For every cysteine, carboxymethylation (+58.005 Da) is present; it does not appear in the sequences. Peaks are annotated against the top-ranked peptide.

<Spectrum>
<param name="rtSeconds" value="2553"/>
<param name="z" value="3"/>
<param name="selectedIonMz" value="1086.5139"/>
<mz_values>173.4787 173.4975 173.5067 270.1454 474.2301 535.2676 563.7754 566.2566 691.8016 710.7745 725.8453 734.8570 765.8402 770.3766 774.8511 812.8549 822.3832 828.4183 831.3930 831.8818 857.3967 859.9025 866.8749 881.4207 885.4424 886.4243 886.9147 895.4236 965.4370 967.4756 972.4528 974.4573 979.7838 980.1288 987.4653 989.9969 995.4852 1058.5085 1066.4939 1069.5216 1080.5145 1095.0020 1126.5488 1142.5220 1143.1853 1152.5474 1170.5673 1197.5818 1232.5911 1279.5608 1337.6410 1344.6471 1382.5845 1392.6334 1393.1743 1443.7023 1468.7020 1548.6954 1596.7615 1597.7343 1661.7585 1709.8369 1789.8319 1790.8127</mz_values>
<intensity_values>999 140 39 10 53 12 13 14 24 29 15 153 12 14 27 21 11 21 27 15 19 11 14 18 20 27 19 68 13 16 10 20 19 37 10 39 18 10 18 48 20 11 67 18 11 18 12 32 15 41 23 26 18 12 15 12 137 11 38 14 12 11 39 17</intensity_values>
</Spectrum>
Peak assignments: 270.1454 [P[Oxidation]GV internal]; 474.2301 [y4]; 535.2676 [y11^2]; 563.7754 [y12^2]; 566.2566 [b7]; 725.8453 [y16-H2O^2]; 734.8570 [y16^2]; 765.8402 [b17-H2O^2]; 770.3766 [y17^2]; 774.8511 [b17^2]; 822.3832 [b18-H2O^2]; 828.4183 [y8]; 831.3930 [b18^2]; 859.9025 [b19^2]; 885.4424 [y9]; 886.4243 [b20-H2O^2]; 886.9147 [b20-NH3^2]; 895.4236 [b20^2]; 989.9969 [y22^2]; 1066.4939 [b24^2]; 1069.5216 [y11]; 1080.5145 [precursor-H2O^3]; 1095.0020 [b25^2]; 1126.5488 [y12]; 1197.5818 [y13]; 1232.5911 [y27^2]; 1279.5608 [b14]; 1337.6410 [y15-H2O]; 1392.6334 [b32^2]; 1468.7020 [y16]; 1548.6954 [b17]; 1596.7615 [y18]; 1661.7585 [b18]; 1709.8369 [y19]; 1789.8319 [b20]
Plausible peptides:
  GPSGPP[Oxidation]GP[Oxidation]DGNKGEP[Oxidation]GVLGAP[Oxidation]GTAGPSGPSGLP[Oxidation]GER 0.30

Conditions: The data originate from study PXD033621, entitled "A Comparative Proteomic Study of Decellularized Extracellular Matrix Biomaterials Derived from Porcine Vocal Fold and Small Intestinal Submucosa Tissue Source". The sample was prepared from Sus scrofa. Sample conditions: material: small intestinal submucosa; treatment: decellularized (commercial). Digestion protease: trypsin. Instrument for these spectra: Orbitrap Fusion.